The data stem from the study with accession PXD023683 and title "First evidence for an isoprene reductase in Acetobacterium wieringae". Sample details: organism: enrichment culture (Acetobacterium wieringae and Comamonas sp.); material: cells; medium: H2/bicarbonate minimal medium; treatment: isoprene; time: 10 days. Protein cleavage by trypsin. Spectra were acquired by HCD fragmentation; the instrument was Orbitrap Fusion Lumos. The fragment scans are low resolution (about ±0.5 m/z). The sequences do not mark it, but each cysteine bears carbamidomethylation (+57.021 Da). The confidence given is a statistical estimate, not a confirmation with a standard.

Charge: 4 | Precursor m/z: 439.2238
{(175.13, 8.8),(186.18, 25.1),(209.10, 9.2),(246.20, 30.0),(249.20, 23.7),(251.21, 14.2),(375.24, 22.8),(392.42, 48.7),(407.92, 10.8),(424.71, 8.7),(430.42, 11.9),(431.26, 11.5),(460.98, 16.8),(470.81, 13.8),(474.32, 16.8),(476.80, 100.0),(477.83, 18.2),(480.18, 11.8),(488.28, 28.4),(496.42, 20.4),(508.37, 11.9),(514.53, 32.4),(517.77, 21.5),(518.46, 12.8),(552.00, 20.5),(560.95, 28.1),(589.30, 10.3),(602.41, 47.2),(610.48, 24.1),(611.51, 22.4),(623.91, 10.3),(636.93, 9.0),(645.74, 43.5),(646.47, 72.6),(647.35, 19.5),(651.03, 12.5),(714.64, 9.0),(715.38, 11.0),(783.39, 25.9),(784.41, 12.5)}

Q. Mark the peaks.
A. 175.13 y(1), 246.20 y(2), 375.24 y(3), 474.32 y(4), 589.30 y(5), 783.39 y(7), 392.42 y(7)²⁺, 496.42 y(9)²⁺, 560.95 y(10)²⁺, 610.48 y(11)²⁺, 645.74 y(12)²⁺, 714.64 y(13)²⁺, 476.80 y(13)³⁺, 514.53 y(14)³⁺, 186.18 a(2), 784.41 y(7) iso1

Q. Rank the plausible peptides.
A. NVIHAVEAHHGDVEAR
Match confidence: 0.99